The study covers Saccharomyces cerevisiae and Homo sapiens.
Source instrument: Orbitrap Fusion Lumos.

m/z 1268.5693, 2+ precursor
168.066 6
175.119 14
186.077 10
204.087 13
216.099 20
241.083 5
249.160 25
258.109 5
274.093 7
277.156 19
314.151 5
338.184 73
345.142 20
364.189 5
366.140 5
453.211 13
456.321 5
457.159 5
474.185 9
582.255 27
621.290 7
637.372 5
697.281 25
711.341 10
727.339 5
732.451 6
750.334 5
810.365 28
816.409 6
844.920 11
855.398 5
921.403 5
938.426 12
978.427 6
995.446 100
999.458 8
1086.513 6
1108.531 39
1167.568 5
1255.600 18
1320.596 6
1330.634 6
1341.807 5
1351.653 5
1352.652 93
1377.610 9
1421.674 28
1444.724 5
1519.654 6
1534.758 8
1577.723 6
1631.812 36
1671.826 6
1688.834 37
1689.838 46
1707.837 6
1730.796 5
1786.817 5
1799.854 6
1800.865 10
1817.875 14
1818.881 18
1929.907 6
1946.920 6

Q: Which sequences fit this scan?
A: YISQEEGPLS(+79.97)PFLGQLDEDYR [almost certain]

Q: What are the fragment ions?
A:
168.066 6 unassigned
175.119 14 y1
186.077 10 unassigned
204.087 13 unassigned
216.099 20 internal SQ
241.083 5 unassigned
249.160 25 a2
258.109 5 internal QE
274.093 7 unassigned
277.156 19 b2
314.151 5 unassigned
338.184 73 y2
345.142 20 internal SQE
364.189 5 b3
366.140 5 unassigned
453.211 13 y3
456.321 5 unassigned
457.159 5 unassigned
474.185 9 internal SQEE
582.255 27 y4
621.290 7 b5
637.372 5 unassigned
697.281 25 y5
711.341 10 y12-H3PO4^2+
727.339 5 unassigned
732.451 6 unassigned
750.334 5 b6
810.365 28 y6
816.409 6 y14-H3PO4^2+
844.920 11 y15-H3PO4^2+
855.398 5 unassigned
921.403 5 y7-NH3
938.426 12 y7
978.427 6 y8-NH3
995.446 100 y8
999.458 8 unassigned
1086.513 6 b10-H3PO4
1108.531 39 y9
1167.568 5 unassigned
1255.600 18 y10
1320.596 6 unassigned
1330.634 6 b12-H3PO4
1341.807 5 unassigned
1351.653 5 unassigned
1352.652 93 y11
1377.610 9 unassigned
1421.674 28 y12-H3PO4
1444.724 5 unassigned
1519.654 6 y12
1534.758 8 y13-H3PO4
1577.723 6 unassigned
1631.812 36 y14-H3PO4
1671.826 6 unassigned
1688.834 37 y15-H3PO4
1689.838 46 y15-H3PO4 iso1
1707.837 6 unassigned
1730.796 5 unassigned
1786.817 5 y15
1799.854 6 unassigned
1800.865 10 unassigned
1817.875 14 y16-H3PO4
1818.881 18 y16-H3PO4 iso1
1929.907 6 unassigned
1946.920 6 y17-H3PO4

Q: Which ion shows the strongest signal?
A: Peak m/z 995.446 -> y8: the last 8 residues (GQLDEDYR), charge 1+.

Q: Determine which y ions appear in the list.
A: y1, y2, y3, y4, y5, y6, y7, y8, y9, y10, y11, y12 and y15.

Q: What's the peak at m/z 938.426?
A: mz=938.426; ion=y7; description=the last 7 residues (QLDEDYR), charge 1+

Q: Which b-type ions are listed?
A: b2, b3, b5 and b6.